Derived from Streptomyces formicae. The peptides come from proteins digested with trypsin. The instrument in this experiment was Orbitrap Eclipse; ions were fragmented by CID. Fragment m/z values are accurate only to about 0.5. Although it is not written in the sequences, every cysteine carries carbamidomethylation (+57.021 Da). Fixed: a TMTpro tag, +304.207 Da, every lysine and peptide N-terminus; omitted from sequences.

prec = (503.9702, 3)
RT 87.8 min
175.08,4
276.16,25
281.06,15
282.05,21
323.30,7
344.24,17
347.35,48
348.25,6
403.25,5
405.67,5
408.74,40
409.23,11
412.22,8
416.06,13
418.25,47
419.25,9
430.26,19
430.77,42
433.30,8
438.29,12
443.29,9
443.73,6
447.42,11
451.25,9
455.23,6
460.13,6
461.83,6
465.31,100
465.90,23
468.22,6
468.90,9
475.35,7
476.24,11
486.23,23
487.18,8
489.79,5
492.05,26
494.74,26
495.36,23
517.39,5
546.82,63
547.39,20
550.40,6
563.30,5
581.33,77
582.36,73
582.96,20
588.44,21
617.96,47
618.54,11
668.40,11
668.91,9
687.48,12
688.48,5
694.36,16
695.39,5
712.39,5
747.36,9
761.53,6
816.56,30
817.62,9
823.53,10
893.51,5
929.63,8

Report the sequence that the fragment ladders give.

Precursor neutral mass is 1508.889 Da (m/z 503.9702, charge state 3+).

With water plus a proton (19.018) as the starting point, the y ladder from the C-terminus reads:
y1 175.08: +156.06 = R
y2 276.16: +101.08 = T
y3 347.35: +71.19 = A
y4 418.25: +70.90 = A
y5 581.33: +163.08 = Y
y6 694.36: +113.03 = L/I
y7 823.53: +129.17 = E
MH+ exceeds the last y ion by 686.37, corresponding to an unresolved gap

From the N-terminus, the b series, with one proton (1.007) as its origin:
b2 517.39: +516.38 = perhaps D + P, or L/I + V, after taking off the terminal +304.21 (order unknown)
b3 588.44: +71.05 = A
b4 687.48: +99.04 = V
b5 816.56: +129.08 = E
b6 929.63: +113.07 = L/I

So far the sequence reads <516.38>AVELYAATR, with masses in place of the unread parts. Each L may be isoleucine.

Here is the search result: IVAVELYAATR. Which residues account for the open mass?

[+304.2071]-IV weighs 516.360, for the gap of 516.38.
The peptide's calculated mass is 1508.889 Da.

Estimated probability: 0.99
Labelled peaks:
175.08  y(1)+
276.16  y(2)+
347.35  y(3)+
403.25  y(7)-H2O++
408.74  b(5)++
412.22  y(7)++
418.25  y(4)+
419.25  y(4)+ 13C
461.83  y(8)++
465.31  b(6)++
517.39  b(2)+
546.82  y(10)++ or b(7)++
563.30  y(5)-H2O+
581.33  y(5)+
588.44  b(3)+
617.96  b(9)++
668.40  b(10)++
687.48  b(4)+
688.48  b(4)+ 13C
694.36  y(6)+
695.39  y(6)+ 13C
816.56  b(5)+
817.62  b(5)+ 13C
823.53  y(7)+
929.63  b(6)+